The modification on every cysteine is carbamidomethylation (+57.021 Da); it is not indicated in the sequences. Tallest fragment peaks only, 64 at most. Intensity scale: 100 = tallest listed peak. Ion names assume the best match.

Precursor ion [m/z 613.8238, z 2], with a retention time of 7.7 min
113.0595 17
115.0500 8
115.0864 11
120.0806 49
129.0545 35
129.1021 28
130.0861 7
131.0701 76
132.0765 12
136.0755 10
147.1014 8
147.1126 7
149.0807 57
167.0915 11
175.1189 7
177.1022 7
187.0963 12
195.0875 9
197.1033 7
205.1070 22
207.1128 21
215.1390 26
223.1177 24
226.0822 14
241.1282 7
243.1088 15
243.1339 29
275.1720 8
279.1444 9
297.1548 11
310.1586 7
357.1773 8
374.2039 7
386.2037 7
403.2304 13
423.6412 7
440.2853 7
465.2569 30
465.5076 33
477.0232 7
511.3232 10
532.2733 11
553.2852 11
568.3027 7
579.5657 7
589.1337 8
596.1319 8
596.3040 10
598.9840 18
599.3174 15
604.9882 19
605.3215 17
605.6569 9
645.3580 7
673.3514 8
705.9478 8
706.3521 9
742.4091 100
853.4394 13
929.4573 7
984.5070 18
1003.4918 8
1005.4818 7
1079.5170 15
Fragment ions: y1 147.1126; y3 275.1720; y4 403.2304; y5 532.2733; y6 645.3580; y7 742.4091; y9 984.5070; b2 243.1339; b3 357.1773; y1-H2O 129.1021; y1-NH3 130.0861; y4-NH3 386.2037; y8-NH3 853.4394; a2 215.1390; int(PLEQGA) 596.3040
Sequences that fit:
#1 LENQPLEQGAK: very high, 99%
Modified residues: none
Backbone bonds with an ion: 8 of 10

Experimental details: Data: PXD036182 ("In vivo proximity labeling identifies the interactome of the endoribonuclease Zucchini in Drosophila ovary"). The sample was sourced from Drosophila melanogaster. Sample details: material: ovary; genotype: transgenic Zucchini-TurboID; treatment: bait: Zucchini-TurboID; extract: streptavidin-enriched biotinylated peptides. Peptides were produced with trypsin as the protease. Which instrument and fragmentation? Orbitrap Eclipse and HCD.